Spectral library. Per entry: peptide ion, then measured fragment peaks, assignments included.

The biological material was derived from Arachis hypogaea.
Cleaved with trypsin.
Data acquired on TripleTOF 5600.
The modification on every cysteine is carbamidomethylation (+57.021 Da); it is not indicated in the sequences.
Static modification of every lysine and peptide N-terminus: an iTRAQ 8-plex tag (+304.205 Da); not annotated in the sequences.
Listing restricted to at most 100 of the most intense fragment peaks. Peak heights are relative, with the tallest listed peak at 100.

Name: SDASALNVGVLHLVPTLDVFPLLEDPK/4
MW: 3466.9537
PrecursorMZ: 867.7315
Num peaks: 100
110.07 6
136.07 7
141.09 3
145.10 4
183.15 18
199.10 3
201.18 9
203.18 3
211.14 17
219.19 11
221.19 4
223.15 3
251.15 3
305.21 6
324.23 6
332.21 3 y3++
350.22 4
358.22 3 internal FPL
364.24 4 internal LHL
404.28 4
427.22 19
427.24 3
451.30 8
451.32 12 y1
453.27 7 y5++
506.24 3
507.28 9 b2
526.29 4 internal PTLDV
547.37 3
548.36 4
548.37 100 y2
549.39 7
560.30 7 b3-H2O
568.31 9
578.29 3
619.40 4
645.36 3
663.38 7
663.40 5 y3
663.41 4
677.40 3
715.37 3
718.36 3 b5-H2O
736.36 6 b5
764.41 4
766.45 5
774.45 3
777.45 4
792.44 22 y4
793.46 3
837.49 3
849.47 5 b6
905.53 11 y5
963.50 3
963.51 4 b7
964.53 4
996.59 3 b17++
1045.59 3 b18-NH3++
1054.07 10
1054.11 19 b18++
1054.15 5
1062.56 5
1062.57 3 b8
1062.60 5
1103.61 8 b19++
1103.67 4
1104.08 4
1115.62 4
1115.65 10 y7
1115.67 11
1115.69 11
1115.71 3
1119.58 3 b9
1119.62 4
1119.66 4
1177.14 4 b20++
1177.18 15
1177.66 14
1177.71 3
1217.66 3
1218.64 3
1218.67 7 b10
1262.71 4 y8
1331.75 9 b11
1331.80 6
1332.73 3
1332.82 3
1440.85 4
1468.83 19 b12
1581.91 19 b13
1581.99 3
1582.93 6
1652.97 4 a14
1680.95 50 b14
1681.00 25
1681.90 5
1879.08 5 b16
2178.27 4
2206.26 24 b19
2325.36 5
Confidence: 99%

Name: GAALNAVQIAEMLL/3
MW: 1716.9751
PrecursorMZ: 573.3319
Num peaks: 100
101.07 4 Imm-Q
102.05 3 Imm-E
104.05 6 Imm-M
129.06 3
132.10 16 y1
139.09 2
141.06 2
143.10 3
143.12 3
145.10 4
147.11 2
157.13 5 internal AL-CO
158.09 3
169.13 2
171.11 2 internal AV
172.11 3
173.09 4 internal AE-CO
184.06 2
185.13 10 internal AL
186.09 5 internal NA
196.14 6
197.13 5
201.09 18 internal AE
201.18 4
203.18 1
211.11 2
214.15 10 internal QI-CO
217.14 7 internal ML-CO
219.19 4
221.19 2
224.14 3
225.12 1
228.13 19 internal LN
233.10 3 internal EM-CO
240.13 2
242.15 7 internal QI
245.13 3 internal ML
245.18 9 y2
254.15 2
261.09 3 internal EM
285.16 3 internal NAV
286.12 1
295.17 4
296.16 6
299.17 7 internal ALN
305.21 4 cleaved tag
313.19 6 internal QIA
314.18 8
332.13 5 internal AEM
341.22 1
353.22 3
361.23 1
362.23 23 b1
401.24 2
405.28 12 a2
412.26 2 internal AVQI
424.22 5
425.20 4
432.26 2
433.27 56 b2
442.23 4 internal QIAE
445.22 3
476.31 14 a3
503.31 6
504.30 2
504.31 100 b3
589.40 6 a4
616.39 1
617.39 7
617.39 44 b4
703.42 2
703.45 2
730.44 2
731.44 84 b5
774.48 7 a6
774.50 2
784.47 1 b6-H2O
801.48 3
802.47 42 b6
802.48 86
804.48 2
804.51 1
856.52 6
873.55 4 a7
884.49 2
884.52 1 b7-NH3
884.53 3
901.52 3
901.54 16 b7
901.55 38
1001.61 2 a8
1012.58 3 b8-NH3
1029.58 6
1029.61 21 b8
1029.61 4
1029.63 9
1029.67 2
1125.66 1 b9-NH3
1142.67 4 b9
1142.70 3
Confidence: 99%

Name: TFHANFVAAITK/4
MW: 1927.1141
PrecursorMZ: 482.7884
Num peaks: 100
110.07 24 Imm-H
129.10 5
130.09 5
136.07 5
141.09 5
143.10 16
145.10 7
145.10 8
147.11 8
159.10 5
161.11 4
173.12 7
175.12 6
180.07 4
188.15 4
201.18 33
203.18 12
205.19 11
208.07 5
217.09 4
219.19 27
221.19 10
223.20 6
305.20 10
305.21 11
323.22 7
362.24 4
388.25 7
404.28 4
406.26 11 b1
418.30 5
420.22 6
420.22 13
420.24 46
421.25 5
424.23 3
424.24 5
433.23 3
437.74 3
448.28 3
450.32 7
451.32 100 y1
451.34 12
462.28 5
491.33 3
505.33 7
525.33 6 a2
525.34 6
533.32 6
534.36 4 y2-H2O
535.32 5
551.36 4
552.34 6
552.36 32 y2
552.38 7
553.33 29 b2
564.41 13
638.35 4
645.32 3
648.32 18
648.34 38
648.36 35
648.39 6
651.42 4
651.46 7
662.38 5
662.40 5 a3
690.38 22 b3
690.40 7
761.42 15 b4
761.44 4
767.43 10
795.40 4
795.43 8
796.46 2
807.53 3 y5
829.44 4
854.46 4
863.45 4
864.43 11
864.47 6
865.45 4
875.46 49 b5
875.48 8
875.49 14
882.44 3
882.48 3
883.48 4
895.60 4
975.54 5
978.53 4
994.55 34
1007.58 3
1008.56 2
1022.53 47 b6
1093.61 9
1121.63 13
1122.60 6
1192.65 24 b8
1263.68 7 b9
Confidence: 99%